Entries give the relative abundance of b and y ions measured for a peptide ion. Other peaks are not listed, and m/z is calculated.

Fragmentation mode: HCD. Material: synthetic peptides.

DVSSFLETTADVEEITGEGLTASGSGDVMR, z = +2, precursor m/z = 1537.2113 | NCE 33
175.119   30 y1
215.103   25 b2
302.135   16 b3
405.228   38 y3
577.276   25 y5
649.319   29 b6
721.330   40 y7
778.362   23 b7
808.362   77 y8
879.399   59 y9
879.409   59 b8
980.447   57 y10
980.457   57 b9
1150.552   100 y12
1336.616   84 y14
1437.664   87 y15
1550.748   52 y16
1679.791   27 y17
1808.833   36 y18
1907.901   21 y19

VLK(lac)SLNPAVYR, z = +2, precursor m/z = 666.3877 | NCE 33
175.119   16 y1
213.160   9 b2
338.182   12 y2
413.276   16 b3
437.251   4 y3
500.308   4 b4
508.288   3 y4
560.311   4 y9++
605.341   46 y5
719.383   33 y6
832.468   30 y7
919.500   100 y8
1119.616   50 y9
1232.700   3 y10

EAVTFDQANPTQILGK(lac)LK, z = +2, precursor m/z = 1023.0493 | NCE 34
147.113   20 y1
201.087   30 b2
260.197   18 y2
300.155   22 b3
401.203   9 b4
460.313   9 y3
517.334   48 y4
630.419   38 y5
743.503   28 y6
871.561   8 y7
976.437   7 b9
1069.662   100 y9
1183.704   38 y10
1254.742   32 y11
1382.800   10 y12
1497.827   23 y13
1644.896   9 y14
1745.943   10 y15

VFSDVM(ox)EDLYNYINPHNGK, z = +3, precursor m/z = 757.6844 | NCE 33
147.113   32 y1
204.134   9 y2
247.144   40 b2
276.648   3 y5++
318.177   34 y3
334.176   5 b3
449.203   11 b4
455.236   40 y4
552.289   100 y5
666.332   32 y6
666.838   3 y11++
779.416   30 y7
939.376   10 b8
942.479   23 y8
1052.460   8 b9
1056.522   35 y9
1219.585   25 y10
1332.670   7 y11
1447.696   6 y12
1576.739   5 y13

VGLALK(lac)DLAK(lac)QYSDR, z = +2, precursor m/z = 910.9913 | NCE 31
157.097   65 b2
175.119   100 y1
270.181   31 b3
290.146   8 y2
341.218   13 b4
377.178   29 y3
454.302   9 b5
470.230   19 y7++
540.241   30 y4
584.286   5 y9++
654.419   2 b6
668.300   11 y5
684.344   8 y10++
769.445   6 b7
868.416   19 y6
939.453   37 y7
1052.537   19 y8
1153.683   2 b10
1167.564   52 y9
1281.741   4 b11
1367.680   60 y10
1480.764   11 y11
1551.801   5 y12